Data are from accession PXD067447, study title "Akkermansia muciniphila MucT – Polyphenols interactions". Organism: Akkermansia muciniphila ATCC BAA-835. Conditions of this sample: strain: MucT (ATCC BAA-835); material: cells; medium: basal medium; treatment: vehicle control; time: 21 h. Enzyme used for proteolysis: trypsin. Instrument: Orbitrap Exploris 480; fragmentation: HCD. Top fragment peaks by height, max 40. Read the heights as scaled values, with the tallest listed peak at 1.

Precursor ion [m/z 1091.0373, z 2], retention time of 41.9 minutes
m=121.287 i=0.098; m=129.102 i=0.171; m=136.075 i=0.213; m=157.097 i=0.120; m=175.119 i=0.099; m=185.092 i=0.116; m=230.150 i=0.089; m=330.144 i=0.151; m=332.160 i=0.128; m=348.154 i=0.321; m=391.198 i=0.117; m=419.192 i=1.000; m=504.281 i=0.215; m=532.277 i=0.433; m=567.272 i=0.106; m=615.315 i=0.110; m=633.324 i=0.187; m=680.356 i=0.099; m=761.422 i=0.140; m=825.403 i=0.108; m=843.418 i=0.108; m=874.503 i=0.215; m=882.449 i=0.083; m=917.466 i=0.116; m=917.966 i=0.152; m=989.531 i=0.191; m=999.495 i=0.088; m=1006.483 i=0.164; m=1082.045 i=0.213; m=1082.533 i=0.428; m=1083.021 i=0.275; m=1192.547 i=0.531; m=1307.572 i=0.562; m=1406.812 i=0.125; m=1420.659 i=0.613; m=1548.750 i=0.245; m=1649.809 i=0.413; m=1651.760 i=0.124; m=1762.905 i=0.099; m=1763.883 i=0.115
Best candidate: SPYAITKLDGEYYLNMFR
Certainty: high
Modified residues: none
Mass error: -0.5 ppm
Matched intensity: 84%
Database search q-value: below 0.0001
Taxon: Akkermansia muciniphila
Neutral mass: 2180.060 Da
Order not shown by the fragments: S1-P2, G10-E11, N15-F17
Ions assigned:
m=121.287 i=0.098 "?"; m=129.102 i=0.171 "?"; m=136.075 i=0.213 "Y immonium"; m=157.097 i=0.120 "a2"; m=175.119 i=0.099 "y1"; m=185.092 i=0.116 "b2"; m=230.150 i=0.089 "internal TK"; m=330.144 i=0.151 "b3-H2O"; m=332.160 i=0.128 "internal PYA"; m=348.154 i=0.321 "b3"; m=391.198 i=0.117 "a4"; m=419.192 i=1.000 "b4"; m=504.281 i=0.215 "a5"; m=532.277 i=0.433 "b5"; m=567.272 i=0.106 "y4"; m=615.315 i=0.110 "b6-H2O"; m=633.324 i=0.187 "b6"; m=680.356 i=0.099 "y5"; m=761.422 i=0.140 "b7"; m=825.403 i=0.108 "y13++"; m=843.418 i=0.108 "y6"; m=874.503 i=0.215 "b8"; m=882.449 i=0.083 "?"; m=917.466 i=0.116 "y15++"; m=917.966 i=0.152 "y15++ M+1"; m=989.531 i=0.191 "b9"; m=999.495 i=0.088 "?"; m=1006.483 i=0.164 "y7"; m=1082.045 i=0.213 "?"; m=1082.533 i=0.428 "p-NH3++"; m=1083.021 i=0.275 "?"; m=1192.547 i=0.531 "y9"; m=1307.572 i=0.562 "y10"; m=1406.812 i=0.125 "?"; m=1420.659 i=0.613 "y11"; m=1548.750 i=0.245 "y12"; m=1649.809 i=0.413 "y13"; m=1651.760 i=0.124 "?"; m=1762.905 i=0.099 "?"; m=1763.883 i=0.115 "?"